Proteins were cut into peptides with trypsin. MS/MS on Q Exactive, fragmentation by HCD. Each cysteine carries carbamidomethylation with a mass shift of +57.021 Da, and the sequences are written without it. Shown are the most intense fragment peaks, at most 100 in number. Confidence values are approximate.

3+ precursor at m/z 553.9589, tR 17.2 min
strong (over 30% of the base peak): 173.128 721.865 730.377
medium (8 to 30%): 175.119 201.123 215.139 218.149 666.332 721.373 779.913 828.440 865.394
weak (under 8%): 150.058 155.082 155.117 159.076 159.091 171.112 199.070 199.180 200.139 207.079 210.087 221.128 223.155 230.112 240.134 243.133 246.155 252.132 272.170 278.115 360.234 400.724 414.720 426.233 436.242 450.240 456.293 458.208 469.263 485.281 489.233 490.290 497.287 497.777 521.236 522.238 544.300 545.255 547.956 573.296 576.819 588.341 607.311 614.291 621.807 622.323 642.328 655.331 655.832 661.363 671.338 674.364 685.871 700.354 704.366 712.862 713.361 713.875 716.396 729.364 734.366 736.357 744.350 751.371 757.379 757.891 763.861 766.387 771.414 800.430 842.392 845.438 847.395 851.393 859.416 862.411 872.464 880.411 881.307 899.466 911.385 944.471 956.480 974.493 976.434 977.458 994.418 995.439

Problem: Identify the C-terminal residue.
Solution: Lysine, i.e. K.

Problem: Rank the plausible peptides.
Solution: TVSERLEEQVRDAK (99%)

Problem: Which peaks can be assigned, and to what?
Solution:
m/z 173.128: a_2
m/z 200.139: y_2-H2O
m/z 201.123: b_2
m/z 215.139: int(LE-CO)
m/z 218.149: y_2
m/z 243.133: int(LE)
m/z 414.720: y_7-NH3^2+
m/z 544.300: y_9^2+
m/z 547.956: prec-H2O^3+
m/z 573.296: b_5
m/z 588.341: y_5
m/z 655.832: b_11-NH3^2+
m/z 712.862: b_12-H2O^2+
m/z 713.361: b_12-NH3^2+
m/z 716.396: y_6
m/z 721.373: y_12-H2O^2+
m/z 721.865: b_12^2+
m/z 730.377: y_12^2+
m/z 757.379: b_13^2+
m/z 771.414: y_13-NH3^2+
m/z 779.913: y_13^2+
m/z 845.438: y_7
m/z 944.471: b_8
m/z 956.480: y_8-H2O
m/z 974.493: y_8

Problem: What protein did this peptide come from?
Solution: Tripeptidyl-peptidase 2 (LOC104243251, A0A1U7Y430, Nicotiana sylvestris), residues 1107 to 1120; number of other genes with the same peptide: 3.